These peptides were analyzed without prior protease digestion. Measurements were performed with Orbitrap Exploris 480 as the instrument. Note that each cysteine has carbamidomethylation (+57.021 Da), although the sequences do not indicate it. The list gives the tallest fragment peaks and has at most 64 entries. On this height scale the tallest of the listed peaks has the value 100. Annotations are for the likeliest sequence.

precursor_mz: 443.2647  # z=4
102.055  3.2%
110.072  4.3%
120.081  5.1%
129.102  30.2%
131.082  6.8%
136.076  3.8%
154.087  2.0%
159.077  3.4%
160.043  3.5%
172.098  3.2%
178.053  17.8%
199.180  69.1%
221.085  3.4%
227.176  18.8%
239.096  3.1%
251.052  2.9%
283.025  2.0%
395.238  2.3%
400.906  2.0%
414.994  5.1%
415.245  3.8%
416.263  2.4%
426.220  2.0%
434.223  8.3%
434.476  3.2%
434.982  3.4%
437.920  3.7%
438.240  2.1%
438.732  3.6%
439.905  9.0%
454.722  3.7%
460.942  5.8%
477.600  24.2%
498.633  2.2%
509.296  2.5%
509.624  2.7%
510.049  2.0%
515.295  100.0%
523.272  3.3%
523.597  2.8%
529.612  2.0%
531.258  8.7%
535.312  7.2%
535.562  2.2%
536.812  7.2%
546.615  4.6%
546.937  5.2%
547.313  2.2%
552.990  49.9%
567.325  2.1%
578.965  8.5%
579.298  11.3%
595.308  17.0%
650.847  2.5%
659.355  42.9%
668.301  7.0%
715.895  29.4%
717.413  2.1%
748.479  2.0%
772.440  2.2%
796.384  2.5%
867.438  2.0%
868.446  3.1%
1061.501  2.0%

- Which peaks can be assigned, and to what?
  y5 668.301; y7 867.438; y7^2+ 434.223; y9^2+ 531.258; y10^2+ 595.308; y11^2+ 659.355; y11^3+ 439.905; y12^2+ 715.895; y12^3+ 477.600; y13^2+ 772.440; y13^3+ 515.295; y14^3+ 552.990; y14^4+ 414.994; b2 227.176; y11-17^2+ 650.847; a2 199.180; imm H 110.072; imm Y 136.076; y14^4+ isotope 415.245

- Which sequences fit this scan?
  {"IIIIKKGHAKDSQRY": 0.99}